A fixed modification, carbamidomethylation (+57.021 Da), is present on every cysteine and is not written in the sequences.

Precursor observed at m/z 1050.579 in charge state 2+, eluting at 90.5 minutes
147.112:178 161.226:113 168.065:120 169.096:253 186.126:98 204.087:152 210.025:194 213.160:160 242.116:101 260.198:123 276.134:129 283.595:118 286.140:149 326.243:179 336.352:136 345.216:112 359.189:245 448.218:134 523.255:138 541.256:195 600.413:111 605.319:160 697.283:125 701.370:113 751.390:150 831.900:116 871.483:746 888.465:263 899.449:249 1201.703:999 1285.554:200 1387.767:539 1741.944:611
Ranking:
1. TKEPGSLGEPLYLDVVAALK | fairly confident
Modifications: none | Elemental formula: C96H158N22O30 | Calculated monoisotopic mass: 2099.1514 Da | Matched intensity: 54% | Cleavages seen: 6 of 19 | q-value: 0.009
Fragment annotation: {"y1": 147.112, "y2": 260.198, "y6": 600.413, "y11": 1201.703, "y13": 1387.767, "y17": 1741.944, "y17^2": 871.483, "b3": 359.189, "b9": 899.449, "int(PGSLGE)": 541.256}

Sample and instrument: Proteins were proteolysed with trypsin. Spectra were acquired on Q Exactive HF.